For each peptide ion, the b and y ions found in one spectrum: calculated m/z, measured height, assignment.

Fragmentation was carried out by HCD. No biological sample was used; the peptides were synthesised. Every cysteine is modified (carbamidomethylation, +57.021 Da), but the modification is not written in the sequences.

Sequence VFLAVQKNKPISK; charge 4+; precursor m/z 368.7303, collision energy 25
147.1128   4 y1
222.6445   3 y4²⁺
234.1448   8 y2
247.1441   6 b2
272.1764   1 y7³⁺
343.7134   1 y6²⁺
347.2289   1 y3
347.8853   2 y9³⁺
360.2282   1 b3
371.5644   4 y10³⁺
407.7609   3 y7²⁺
409.2591   20 y11³⁺
431.2653   1 b4
444.2816   11 y4
458.2819   14 y12³⁺
471.7902   9 y8²⁺
521.3244   24 y9²⁺
556.8430   100 y10²⁺
572.3766   2 y5
613.3850   24 y11²⁺
686.4196   6 y6
814.5145   6 y7
942.5731   3 y8

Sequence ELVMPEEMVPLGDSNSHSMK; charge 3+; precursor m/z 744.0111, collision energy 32
147.1128   3 y1
243.1339   55 b2
278.1533   2 y2
342.2024   27 b3
365.1853   4 y3
395.6793   1 y7²⁺
473.2428   2 b4
481.7035   1 y9²⁺
502.2442   4 y4
538.2455   1 y10²⁺
586.7719   24 y11²⁺
589.2762   4 y5
636.3061   3 y12²⁺
699.3382   1 b6
703.3192   2 y6
766.3476   1 y14²⁺
790.3512   12 y7
828.3808   6 b7
879.3953   10 y16²⁺
905.3782   5 y8
944.9155   3 y17²⁺
959.4213   3 b8
962.3996   21 y9
1058.4896   1 b9
1075.4836   8 y10
1172.5365   100 y11
1271.6049   7 y12
1402.6454   3 y13
1531.6880   1 y14

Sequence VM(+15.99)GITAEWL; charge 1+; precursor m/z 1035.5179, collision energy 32
247.1111   57 b2
304.1326   100 b3
318.1812   21 y2
417.2166   35 b4
518.2609   16 y4
589.3014   28 b6
718.3440   34 b7

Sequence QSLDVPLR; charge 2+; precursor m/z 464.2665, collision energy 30
175.1190   18 y1
216.0979   7 b2
288.2030   4 y2
329.1819   3 b3
385.2558   100 y3
444.2089   1 b4
484.3242   62 y4
599.3511   58 y5
712.4352   33 y6
799.4672   18 y7

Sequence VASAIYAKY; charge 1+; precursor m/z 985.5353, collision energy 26
258.1448   5 b3
310.1761   36 y2
329.1819   41 b4
381.2133   31 y3
442.2660   79 b5
544.2766   100 y4
605.3293   83 b6
657.3607   25 y5
676.3665   95 b7
728.3978   13 y6
804.4614   39 b8
815.4298   26 y7

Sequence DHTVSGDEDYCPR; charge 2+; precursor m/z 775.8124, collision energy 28
175.1190   2 y1
253.0931   100 b2
272.1717   7 y2
354.1408   38 b3
432.2024   5 y3
453.2092   11 b4
540.2413   7 b5
595.2657   25 y4
597.2627   1 b6
710.2927   6 y5
712.2897   3 b7
718.2990   11 y12²⁺
839.3352   14 y6
841.3323   1 b8
954.3622   5 y7
956.3592   4 b9
1011.3836   24 y8
1098.4156   76 y9
1119.4225   2 b10
1197.4841   43 y10
1279.4531   2 b11
1298.5317   51 y11

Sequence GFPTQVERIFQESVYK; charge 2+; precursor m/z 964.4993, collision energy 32
147.1128   32 y1
205.0972   4 b2
302.1499   2 b3
310.1761   88 y2
409.2445   13 y3
496.2766   23 y4
625.3192   9 y5
630.3246   6 b6
649.8406   10 y10²⁺
652.3433   5 b11²⁺
716.8646   9 b12²⁺
753.3777   6 y6
759.3672   2 b7
760.3806   8 b13²⁺
763.4041   3 y12²⁺
862.4543   100 y14²⁺
900.4462   11 y7
915.4683   9 b8
935.9885   2 y15²⁺
1013.5302   2 y8
1028.5524   11 b9
1169.6313   6 y9
1175.6207   17 b10
1298.6740   13 y10
1303.6793   11 b11
1397.7423   13 y11
1432.7219   23 b12
1519.7540   19 b13
1525.8009   3 y12
1618.8224   45 b14
1626.8486   5 y13
1723.9014   9 y14
1781.8857   12 b15

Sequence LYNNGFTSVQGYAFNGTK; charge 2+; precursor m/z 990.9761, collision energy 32
147.1128   12 y1
248.1605   7 y2
277.1547   33 b2
305.1819   25 y3
391.1976   13 b3
419.2249   53 y4
505.2405   6 b4
562.2620   8 b5
566.2933   53 y5
637.3304   63 y6
800.3937   27 y7
857.4152   100 y8
985.4738   55 y9
1084.5422   38 y10
1171.5742   59 y11
1272.6219   76 y12
1419.6903   17 y13
1476.7118   33 y14
1590.7546   10 y15

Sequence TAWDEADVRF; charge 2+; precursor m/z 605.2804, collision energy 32
166.0863   15 y1
173.0921   24 b2
322.1874   10 y2
359.1714   4 b3
421.2558   75 y3
474.1983   5 b4
536.2827   18 y4
607.3198   28 y5
736.3624   53 y6
851.3893   100 y7
1037.4686   68 y8
1108.5059   7 y9

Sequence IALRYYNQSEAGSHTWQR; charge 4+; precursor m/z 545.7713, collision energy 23
185.1284   24 b2
429.5339   4 y11³⁺
436.2121   8 y7²⁺
447.7452   12 b7²⁺
471.7307   36 y8²⁺
511.7745   24 b8²⁺
536.2520   48 y9²⁺
555.2905   8 b9²⁺
579.7679   88 y10²⁺
590.3045   8 y4
628.2908   8 y15³⁺
643.7972   16 y11²⁺
665.9855   100 y16³⁺
689.6646   92 y17³⁺
700.8187   12 y12²⁺
727.3634   4 y5
780.4403   8 b6
894.4832   12 b7